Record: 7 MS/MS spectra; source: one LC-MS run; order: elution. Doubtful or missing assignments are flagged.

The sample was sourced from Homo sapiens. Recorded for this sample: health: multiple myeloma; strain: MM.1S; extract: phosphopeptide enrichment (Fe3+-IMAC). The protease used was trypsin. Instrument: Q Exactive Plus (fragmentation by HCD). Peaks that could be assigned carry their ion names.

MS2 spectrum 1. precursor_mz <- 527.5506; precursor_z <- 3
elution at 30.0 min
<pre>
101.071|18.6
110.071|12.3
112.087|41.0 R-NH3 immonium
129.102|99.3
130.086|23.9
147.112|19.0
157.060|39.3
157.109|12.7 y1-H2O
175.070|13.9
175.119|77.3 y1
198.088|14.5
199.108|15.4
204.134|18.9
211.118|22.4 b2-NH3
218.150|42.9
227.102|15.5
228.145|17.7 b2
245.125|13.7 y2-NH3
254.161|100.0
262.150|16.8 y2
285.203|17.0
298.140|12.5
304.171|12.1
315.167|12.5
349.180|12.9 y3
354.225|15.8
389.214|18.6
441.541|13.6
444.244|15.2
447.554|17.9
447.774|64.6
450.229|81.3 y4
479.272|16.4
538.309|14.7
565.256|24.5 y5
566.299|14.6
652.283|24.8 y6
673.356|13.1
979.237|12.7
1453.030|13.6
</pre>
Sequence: ARLC[+57.0215]SS[+79.9663]SSSDTSSR 30% / ARLC[+57.0215]SSS[+79.9663]SSDTSSR 25% / ARLC[+57.0215]S[+79.9663]SSSSDTSSR 20% / ARLC[+57.0215]SSSS[+79.9663]SDTSSR 20%
The peaks do not settle the modification site.
From protein: Zinc finger C3HC-type protein 1 (ZC3HC1, Q86WB0); Residues: 403-416; Species: Homo sapiens

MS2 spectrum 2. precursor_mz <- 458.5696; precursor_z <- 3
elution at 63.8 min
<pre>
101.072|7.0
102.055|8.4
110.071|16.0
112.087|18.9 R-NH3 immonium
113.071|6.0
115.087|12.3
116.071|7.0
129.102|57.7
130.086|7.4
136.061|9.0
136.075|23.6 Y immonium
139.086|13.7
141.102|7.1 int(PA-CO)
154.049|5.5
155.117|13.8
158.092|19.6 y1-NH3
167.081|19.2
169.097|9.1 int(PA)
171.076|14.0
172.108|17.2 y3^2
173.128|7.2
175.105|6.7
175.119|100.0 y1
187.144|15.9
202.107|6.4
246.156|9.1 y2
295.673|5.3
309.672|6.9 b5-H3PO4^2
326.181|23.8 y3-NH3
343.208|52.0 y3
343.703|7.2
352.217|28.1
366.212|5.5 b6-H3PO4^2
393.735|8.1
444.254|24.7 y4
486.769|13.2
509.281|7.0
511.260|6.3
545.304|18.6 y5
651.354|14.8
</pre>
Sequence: KRTYS[+79.9663]LTTPAR 75% / KRT[+79.9663]YSLTTPAR 20%
The peaks do not settle the modification site.
From protein: Insulin receptor substrate 2 (IRS2, Q9Y4H2); Residues: 573-583; Species: Homo sapiens

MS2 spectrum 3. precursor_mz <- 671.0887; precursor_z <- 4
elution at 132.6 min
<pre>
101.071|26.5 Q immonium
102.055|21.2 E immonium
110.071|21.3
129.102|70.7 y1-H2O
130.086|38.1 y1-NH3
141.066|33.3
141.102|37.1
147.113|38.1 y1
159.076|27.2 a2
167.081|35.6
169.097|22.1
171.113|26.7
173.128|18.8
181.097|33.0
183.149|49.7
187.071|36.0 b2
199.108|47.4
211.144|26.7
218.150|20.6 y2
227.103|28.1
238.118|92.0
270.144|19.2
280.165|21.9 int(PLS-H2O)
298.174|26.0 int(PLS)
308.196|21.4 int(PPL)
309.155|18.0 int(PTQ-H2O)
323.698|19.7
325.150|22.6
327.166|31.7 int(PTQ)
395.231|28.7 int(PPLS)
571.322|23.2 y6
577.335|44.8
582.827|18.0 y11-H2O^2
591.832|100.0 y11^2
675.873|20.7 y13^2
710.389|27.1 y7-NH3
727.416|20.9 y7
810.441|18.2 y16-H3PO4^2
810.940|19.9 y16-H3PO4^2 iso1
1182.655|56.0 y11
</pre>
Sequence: ADSGPTQPPLSLS[+79.9663]PAPETKRPGQAAK 90%
Modifications: phosphorylation on S13; Precursor error: +1.3 ppm; From protein: Protein transport protein Sec16A (SEC16A, O15027); Residues: 2071-2096; Species: Homo sapiens; Residues whose order the peaks leave open: A1-D2, S3-S13, P14-A15, P16-K19, P21-A24

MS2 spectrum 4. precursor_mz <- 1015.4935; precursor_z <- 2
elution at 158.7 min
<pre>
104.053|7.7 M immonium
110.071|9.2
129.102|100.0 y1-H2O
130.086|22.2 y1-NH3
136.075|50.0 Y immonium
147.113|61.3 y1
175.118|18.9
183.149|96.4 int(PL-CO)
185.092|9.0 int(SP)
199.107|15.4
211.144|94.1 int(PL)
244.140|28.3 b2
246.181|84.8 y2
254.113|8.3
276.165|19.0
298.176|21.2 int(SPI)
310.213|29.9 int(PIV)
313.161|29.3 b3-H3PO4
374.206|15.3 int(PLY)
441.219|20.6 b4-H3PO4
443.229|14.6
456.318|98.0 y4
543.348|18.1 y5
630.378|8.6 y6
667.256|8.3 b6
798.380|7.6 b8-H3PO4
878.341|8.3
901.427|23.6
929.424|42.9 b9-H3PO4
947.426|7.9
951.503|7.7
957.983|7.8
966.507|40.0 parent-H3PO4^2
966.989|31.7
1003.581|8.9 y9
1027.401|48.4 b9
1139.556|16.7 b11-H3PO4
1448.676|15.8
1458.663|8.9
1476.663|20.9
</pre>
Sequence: RSS[+79.9663]QGATQMPLYSSPIVK 85% / RS[+79.9663]SQGATQMPLYSSPIVK 15%
The peaks do not settle the modification site.
Modifications: phosphorylation on S3; Precursor error: +1.0 ppm; From protein: Hormone-sensitive lipase (LIPE, Q05469); Residues: 949-966; Species: Homo sapiens; Residues whose order the peaks leave open: R1-S2, S3-A6, T7-M9, P10-Y12, P15-I16

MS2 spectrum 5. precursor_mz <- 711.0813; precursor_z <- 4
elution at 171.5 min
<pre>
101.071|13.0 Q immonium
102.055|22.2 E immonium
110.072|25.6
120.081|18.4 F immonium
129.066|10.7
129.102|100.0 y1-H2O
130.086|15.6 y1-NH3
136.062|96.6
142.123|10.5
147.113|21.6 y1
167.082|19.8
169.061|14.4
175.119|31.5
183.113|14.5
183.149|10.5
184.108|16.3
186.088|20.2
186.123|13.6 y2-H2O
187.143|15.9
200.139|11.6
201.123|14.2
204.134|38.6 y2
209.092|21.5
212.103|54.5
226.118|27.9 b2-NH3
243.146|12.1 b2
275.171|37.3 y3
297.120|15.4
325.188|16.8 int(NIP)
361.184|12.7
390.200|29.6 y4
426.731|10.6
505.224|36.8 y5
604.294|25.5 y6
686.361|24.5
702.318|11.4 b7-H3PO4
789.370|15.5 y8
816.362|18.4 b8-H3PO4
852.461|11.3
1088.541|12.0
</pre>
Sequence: NKFGS[+79.9663]ADNIPNLKDSLEEGQVDDAGK 85%
Modifications: phosphorylation on S5; Precursor error: +3.4 ppm; From protein: Transmembrane and coiled-coil domains protein 1 (TMCC1, O94876); Residues: 378-403; Species: Homo sapiens; Residues whose order the peaks leave open: N1-K2, F3-E18, G19-Q20

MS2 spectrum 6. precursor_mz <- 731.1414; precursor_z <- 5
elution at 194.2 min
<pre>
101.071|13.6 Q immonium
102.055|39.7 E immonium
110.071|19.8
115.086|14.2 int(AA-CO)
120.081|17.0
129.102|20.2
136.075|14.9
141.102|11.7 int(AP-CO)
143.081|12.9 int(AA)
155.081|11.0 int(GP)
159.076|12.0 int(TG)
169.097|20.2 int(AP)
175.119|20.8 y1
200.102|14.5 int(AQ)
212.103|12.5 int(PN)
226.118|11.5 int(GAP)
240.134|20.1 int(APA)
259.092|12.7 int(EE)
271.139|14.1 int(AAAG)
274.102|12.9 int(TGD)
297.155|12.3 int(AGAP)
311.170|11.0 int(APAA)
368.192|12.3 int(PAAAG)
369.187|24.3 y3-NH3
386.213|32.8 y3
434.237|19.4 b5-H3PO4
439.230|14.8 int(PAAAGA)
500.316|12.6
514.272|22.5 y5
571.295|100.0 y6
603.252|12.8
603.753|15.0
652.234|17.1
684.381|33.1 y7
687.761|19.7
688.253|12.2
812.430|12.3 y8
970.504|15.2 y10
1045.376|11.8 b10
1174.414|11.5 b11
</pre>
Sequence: IGPPS[+79.9663]PGDDEEEAAAAAGAPAAAGATGDLASAQLGGAPNR 90%
Modifications: phosphorylation on S5; Precursor error: +6.0 ppm; From protein: Transcription factor Sp3 (SP3, Q02447); Residues: 69-108; Species: Homo sapiens; Residues whose order the peaks leave open: I1-E10, E12-A30, S31-A32, G36-A37, P38-N39

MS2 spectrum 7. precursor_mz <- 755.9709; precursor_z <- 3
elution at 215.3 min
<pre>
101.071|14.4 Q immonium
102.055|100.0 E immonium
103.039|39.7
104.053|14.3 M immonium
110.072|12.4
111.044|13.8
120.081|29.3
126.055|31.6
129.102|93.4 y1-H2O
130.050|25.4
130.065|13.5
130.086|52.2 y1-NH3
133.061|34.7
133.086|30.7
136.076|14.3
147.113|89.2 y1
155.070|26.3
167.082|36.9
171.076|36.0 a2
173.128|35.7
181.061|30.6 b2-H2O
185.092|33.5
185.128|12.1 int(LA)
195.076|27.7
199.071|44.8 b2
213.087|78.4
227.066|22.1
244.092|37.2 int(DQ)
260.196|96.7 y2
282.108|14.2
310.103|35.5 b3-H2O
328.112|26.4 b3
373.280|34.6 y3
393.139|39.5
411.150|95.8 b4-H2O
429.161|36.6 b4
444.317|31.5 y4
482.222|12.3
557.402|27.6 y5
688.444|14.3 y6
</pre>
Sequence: [-17.0265]-QSETVDQNS[+79.9663]DS[+79.9663]DEMLAILK 95%
Modifications: cyclisation to pyroglutamate on the N-terminus, phosphorylation on S9 and phosphorylation on S11; Precursor error: +4.9 ppm; From protein: Transcriptional regulator ATRX (ATRX, P46100); Residues: 721-739; Species: Homo sapiens; Residues whose order the peaks leave open: Q1-S2, V5-E13